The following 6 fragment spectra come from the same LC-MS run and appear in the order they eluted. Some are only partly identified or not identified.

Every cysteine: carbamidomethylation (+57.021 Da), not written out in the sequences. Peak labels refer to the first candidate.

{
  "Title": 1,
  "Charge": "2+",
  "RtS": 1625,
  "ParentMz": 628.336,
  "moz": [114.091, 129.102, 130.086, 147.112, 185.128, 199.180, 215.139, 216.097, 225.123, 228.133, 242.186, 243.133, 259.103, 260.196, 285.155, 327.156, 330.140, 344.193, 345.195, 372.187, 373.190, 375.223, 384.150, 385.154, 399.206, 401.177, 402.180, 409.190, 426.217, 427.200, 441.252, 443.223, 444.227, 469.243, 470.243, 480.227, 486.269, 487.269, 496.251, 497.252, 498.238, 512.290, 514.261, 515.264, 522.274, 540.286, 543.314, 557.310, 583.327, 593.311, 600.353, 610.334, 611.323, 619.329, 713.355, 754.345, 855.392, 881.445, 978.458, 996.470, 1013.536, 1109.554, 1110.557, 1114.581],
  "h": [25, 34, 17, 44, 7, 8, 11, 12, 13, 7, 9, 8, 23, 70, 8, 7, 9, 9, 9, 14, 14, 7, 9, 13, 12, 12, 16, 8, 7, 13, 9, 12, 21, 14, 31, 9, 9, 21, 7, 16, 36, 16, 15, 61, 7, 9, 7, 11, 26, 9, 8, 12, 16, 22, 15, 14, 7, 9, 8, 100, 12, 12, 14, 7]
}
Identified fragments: 147.11 [y(1)+ +K], 260.20 [y(2)+ +L], 375.22 [y(3)+ +D], 543.31 [y(5)+ +PA], 1013.54 [y(9)+], 1114.58 [y(10)+ +T], 243.13 [b(2)+ +[+42.0106]-VT], 713.36 [b(6)+], 881.45 [b(8)+ +PA], 996.47 [b(9)+ +D], 1109.55 [b(10)+ +L], 129.10 [y(1)-H2O+], 130.09 [y(1)-NH3+], 242.19 [y(2)-H2O+], 225.12 [b(2)-H2O+], 978.46 [b(9)-H2O+], 114.09 [a(1)+], 215.14 [a(2)+], 619.33 [parent-H2O++], 1110.56 [b(10)+ isotope]
Call: [+42.0106]-VTAERNPADLK
Confidence: 90%
Modifications: acetylation on the N-terminus
Monoisotopic mass: 1254.6568 Da
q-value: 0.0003
Precursor neutral mass: 1254.657 Da

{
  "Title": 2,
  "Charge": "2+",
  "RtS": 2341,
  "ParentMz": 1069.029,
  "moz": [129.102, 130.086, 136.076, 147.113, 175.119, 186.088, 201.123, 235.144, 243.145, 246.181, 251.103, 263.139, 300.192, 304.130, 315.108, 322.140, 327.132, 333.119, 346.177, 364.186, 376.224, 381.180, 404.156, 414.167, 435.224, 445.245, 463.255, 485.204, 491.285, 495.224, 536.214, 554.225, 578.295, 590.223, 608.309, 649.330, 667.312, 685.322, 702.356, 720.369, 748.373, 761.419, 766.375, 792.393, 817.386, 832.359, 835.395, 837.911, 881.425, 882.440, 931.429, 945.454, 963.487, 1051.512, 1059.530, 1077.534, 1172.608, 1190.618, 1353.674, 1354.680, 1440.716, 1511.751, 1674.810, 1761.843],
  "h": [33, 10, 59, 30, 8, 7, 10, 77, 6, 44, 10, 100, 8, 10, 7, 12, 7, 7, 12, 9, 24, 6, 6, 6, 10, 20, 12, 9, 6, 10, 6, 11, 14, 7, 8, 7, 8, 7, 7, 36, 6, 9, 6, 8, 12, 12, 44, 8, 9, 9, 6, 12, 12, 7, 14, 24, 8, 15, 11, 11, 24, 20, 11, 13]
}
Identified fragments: 147.11 [y(1)+ +K], 246.18 [y(2)+ +V], 578.30 [y(5)+ +GGW[+31.9898]], 649.33 [y(6)+ +A], 720.37 [y(7)+ +A], 835.40 [y(8)+ +D], 963.49 [y(9)+ +K], 1077.53 [y(10)+ +N], 1190.62 [y(11)+ +I], 1353.67 [y(12)+ +Y], 1440.72 [y(13)+ +S], 1511.75 [y(14)+ +A], 1674.81 [y(15)+ +Y], 837.91 [y(15)++], 1761.84 [y(16)+ +S], 881.43 [y(16)++], 263.14 [b(2)+ +YV], 376.22 [b(3)+ +L], 463.26 [b(4)+ +S], 129.10 [y(1)-H2O+], 130.09 [y(1)-NH3+], 817.39 [y(8)-H2O+], 1059.53 [y(10)-H2O+], 1172.61 [y(11)-H2O+], 445.25 [b(4)-H2O+], 608.31 [b(5)-H2O+], 766.38 [b(7)-H2O+], 235.14 [a(2)+], 186.09 [internal-AGG], 201.12 [internal-LS], 243.15 [internal-NK], 251.10 [internal-SY], 300.19 [internal-VLS], 304.13 [internal-SYA-H2O], 322.14 [internal-SYA], 333.12 [internal-GGW[+31.9898]], 346.18 [internal-LSY-H2O], 364.19 [internal-LSY], 404.16 [internal-AGGW[+31.9898]], 435.22 [internal-LSYA], 485.20 [internal-YASY], 136.08 [imm(Y)], 1354.68 [y(12)+ isotope]
Call: YVLSYASYINKDAAGGW[+31.9898]VK
Confidence: 85%
Modifications: dioxidation on W17
Monoisotopic mass: 2136.0528 Da
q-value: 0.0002
Precursor neutral mass: 2136.043 Da

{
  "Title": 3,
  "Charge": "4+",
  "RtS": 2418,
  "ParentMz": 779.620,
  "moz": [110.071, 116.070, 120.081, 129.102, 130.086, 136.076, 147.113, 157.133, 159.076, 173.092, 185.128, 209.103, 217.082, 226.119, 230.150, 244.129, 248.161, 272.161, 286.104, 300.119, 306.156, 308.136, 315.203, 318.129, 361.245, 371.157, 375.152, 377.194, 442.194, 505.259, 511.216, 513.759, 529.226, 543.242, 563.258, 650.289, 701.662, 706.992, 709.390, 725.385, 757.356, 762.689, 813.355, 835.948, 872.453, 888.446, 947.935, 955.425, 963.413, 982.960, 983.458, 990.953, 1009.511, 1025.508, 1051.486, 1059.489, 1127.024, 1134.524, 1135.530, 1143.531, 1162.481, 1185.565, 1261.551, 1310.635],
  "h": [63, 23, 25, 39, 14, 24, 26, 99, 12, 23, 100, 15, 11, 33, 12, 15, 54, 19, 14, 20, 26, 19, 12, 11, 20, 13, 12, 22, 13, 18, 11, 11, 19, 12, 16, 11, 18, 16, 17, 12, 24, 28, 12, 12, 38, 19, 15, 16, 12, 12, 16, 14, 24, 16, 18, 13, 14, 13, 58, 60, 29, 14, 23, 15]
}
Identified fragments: 147.11 [y(1)+ +K], 248.16 [y(2)+ +T], 361.25 [y(3)+ +I], 709.39 [y(6)+ +NSF], 872.45 [y(7)+ +Y], 1009.51 [y(8)+ +H], 505.26 [y(8)++], 1310.64 [y(11)+ +SDV], 982.96 [y(17)++], 1051.49 [y(18)++ +H], 1143.53 [y(20)++ +P[+15.9949]A], 762.69 [y(20)+++], 185.13 [b(2)+ +IA], 272.16 [b(3)+ +S], 129.10 [y(1)-H2O+], 130.09 [y(1)-NH3+], 230.15 [y(2)-H2O+], 116.07 [y(2)-NH3++], 1134.52 [y(20)-H2O++], 157.13 [a(2)+], 159.08 [internal-AS], 173.09 [internal-AT], 209.10 [internal-AH], 217.08 [internal-SE], 226.12 [internal-ATA-H2O], 244.13 [internal-ATA], 375.15 [internal-ASSE], 110.07 [imm(H)], 120.08 [imm(F)], 136.08 [imm(Y)], 983.46 [y(17)++ isotope]
Call: IASSEATAVP[+15.9949]AHAGESYFSDVHYNSFITK
Confidence: 20%
Next best: IASSEATAVPAH[+15.9949]AGESYFSDVHYNSFITK (prob. 15%)
Same sequence; the site is what is uncertain.
Precursor neutral mass: 3114.451 Da

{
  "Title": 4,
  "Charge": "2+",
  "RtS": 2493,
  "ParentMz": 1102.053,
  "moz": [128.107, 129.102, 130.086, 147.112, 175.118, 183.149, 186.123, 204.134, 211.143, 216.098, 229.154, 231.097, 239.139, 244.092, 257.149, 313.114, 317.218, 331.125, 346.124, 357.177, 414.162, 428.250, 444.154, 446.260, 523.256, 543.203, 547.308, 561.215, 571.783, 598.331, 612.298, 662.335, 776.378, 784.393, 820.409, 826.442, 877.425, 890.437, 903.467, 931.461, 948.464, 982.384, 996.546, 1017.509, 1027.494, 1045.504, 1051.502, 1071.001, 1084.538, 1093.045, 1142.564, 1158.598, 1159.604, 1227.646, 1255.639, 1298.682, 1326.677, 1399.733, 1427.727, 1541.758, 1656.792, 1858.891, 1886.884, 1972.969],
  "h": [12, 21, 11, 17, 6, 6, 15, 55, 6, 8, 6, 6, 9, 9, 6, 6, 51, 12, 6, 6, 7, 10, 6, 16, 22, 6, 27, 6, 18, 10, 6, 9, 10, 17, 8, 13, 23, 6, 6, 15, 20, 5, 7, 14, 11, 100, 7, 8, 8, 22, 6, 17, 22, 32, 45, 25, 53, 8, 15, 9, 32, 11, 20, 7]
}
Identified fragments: 147.11 [y(1)+ +K], 204.13 [y(2)+ +G], 317.22 [y(3)+ +L], 446.26 [y(4)+ +E], 547.31 [y(5)+ +T], 662.34 [y(6)+ +D], 776.38 [y(7)+ +N], 877.43 [y(8)+ +T], 948.46 [y(9)+ +A], 1158.60 [y(11)+ +PL], 257.15 [b(2)+ +[+42.0106]-LT], 598.33 [b(6)+], 784.39 [b(8)+ +GE], 931.46 [b(9)+ +F], 1045.50 [b(10)+ +N], 523.26 [b(10)++], 1142.56 [b(11)+ +P], 571.78 [b(11)++], 1255.64 [b(12)+ +L], 1326.68 [b(13)+ +A], 1427.73 [b(14)+ +T], 1541.76 [b(15)+ +N], 1656.79 [b(16)+ +D], 1886.88 [b(18)+ +TE], 129.10 [y(1)-H2O+], 130.09 [y(1)-NH3+], 186.12 [y(2)-H2O+], 428.25 [y(4)-H2O+], 1858.89 [y(18)-NH3+], 239.14 [b(2)-H2O+], 1027.49 [b(10)-H2O+], 128.11 [a(1)+], 229.15 [a(2)+], 903.47 [a(9)+], 1017.51 [a(10)+], 1227.65 [a(12)+], 1298.68 [a(13)+], 1399.73 [a(14)+], 1093.05 [parent-H2O++], 183.15 [internal-PL-CO], 211.14 [internal-PL], 216.10 [internal-TN], 231.10 [internal-TE], 313.11 [internal-TND-H2O], 331.13 [internal-TND], 346.12 [internal-DTE], 612.30 [internal-PLATND], 1159.60 [y(11)+ isotope]
Call: [+42.0106]-LTAGGRGEFNPLATNDTELGK
Confidence: 80%
Precursor neutral mass: 2202.091 Da

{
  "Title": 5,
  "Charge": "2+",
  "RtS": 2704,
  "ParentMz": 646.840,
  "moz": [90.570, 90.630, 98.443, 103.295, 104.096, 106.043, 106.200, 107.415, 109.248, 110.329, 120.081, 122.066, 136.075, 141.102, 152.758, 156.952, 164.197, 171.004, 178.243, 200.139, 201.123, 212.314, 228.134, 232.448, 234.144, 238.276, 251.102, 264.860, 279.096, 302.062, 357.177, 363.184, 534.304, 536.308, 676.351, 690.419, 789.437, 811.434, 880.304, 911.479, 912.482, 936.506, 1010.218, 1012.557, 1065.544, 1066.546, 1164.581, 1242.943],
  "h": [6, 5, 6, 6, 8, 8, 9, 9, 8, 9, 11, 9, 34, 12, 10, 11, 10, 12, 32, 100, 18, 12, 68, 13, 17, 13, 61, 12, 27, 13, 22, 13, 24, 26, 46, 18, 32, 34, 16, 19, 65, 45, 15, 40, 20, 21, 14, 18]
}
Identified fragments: 234.14 [y(2)+ +SK], 363.18 [y(3)+ +E], 676.35 [y(6)+ +GLE[+14.0157]], 789.44 [y(7)+ +I], 936.51 [y(8)+ +F], 1065.54 [y(9)+ +E], 228.13 [b(2)+ +NL], 357.18 [b(3)+ +E], 912.48 [b(8)-H2O+], 200.14 [a(2)+], 120.08 [imm(F)], 1066.55 [y(9)+ isotope]
Call: NLEFIGLE[+14.0157]ESK
Confidence: 80%
Precursor neutral mass: 1291.665 Da

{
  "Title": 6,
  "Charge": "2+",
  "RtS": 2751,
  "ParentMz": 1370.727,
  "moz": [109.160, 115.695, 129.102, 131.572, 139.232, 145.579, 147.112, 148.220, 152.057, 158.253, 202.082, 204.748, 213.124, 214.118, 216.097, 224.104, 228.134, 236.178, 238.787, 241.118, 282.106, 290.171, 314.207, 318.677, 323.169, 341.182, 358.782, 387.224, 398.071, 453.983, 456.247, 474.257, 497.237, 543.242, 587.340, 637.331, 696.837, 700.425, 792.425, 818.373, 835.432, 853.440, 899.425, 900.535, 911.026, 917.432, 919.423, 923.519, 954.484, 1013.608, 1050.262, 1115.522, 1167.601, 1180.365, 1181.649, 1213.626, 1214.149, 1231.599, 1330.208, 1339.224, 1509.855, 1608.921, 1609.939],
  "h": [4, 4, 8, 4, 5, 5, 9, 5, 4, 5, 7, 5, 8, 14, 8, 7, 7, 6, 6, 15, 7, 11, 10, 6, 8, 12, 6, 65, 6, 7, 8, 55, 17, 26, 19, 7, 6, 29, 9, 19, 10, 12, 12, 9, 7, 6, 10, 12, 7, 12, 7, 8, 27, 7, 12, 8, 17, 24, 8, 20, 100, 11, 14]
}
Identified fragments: 147.11 [y(1)+ +K], 290.17 [y(2)+ +E[+14.0157]], 387.22 [y(3)+ +P], 474.26 [y(4)+ +S], 587.34 [y(5)+ +I], 700.43 [y(6)+ +L], 900.54 [y(8)+ +TV], 1509.86 [y(14)+], 1608.92 [y(15)+ +V], 214.12 [b(2)+ +VN], 1231.60 [b(12)+], 129.10 [y(1)-H2O+], 456.25 [y(4)-H2O+], 637.33 [b(7)-H2O+], 1167.60 [b(12)-CH4SO+], 213.12 [internal-PE[+14.0157]-CO], 216.10 [internal-NT], 241.12 [internal-PE[+14.0157]], 314.21 [internal-VLT], 341.18 [internal-PGSV], 497.24 [internal-PENGV], 543.24 [internal-PGSVSD]
Call: VNTPGSVSDM[+15.9949]KVPENGVLTVLISPE[+14.0157]K
Confidence: 35%
Precursor neutral mass: 2739.439 Da

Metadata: Sample organism: Prevotella intermedia ATCC 25611 = DSM 20706. The peptides come from proteins digested with trypsin. The mass spectrometer used for acquisition was Orbitrap Fusion Lumos.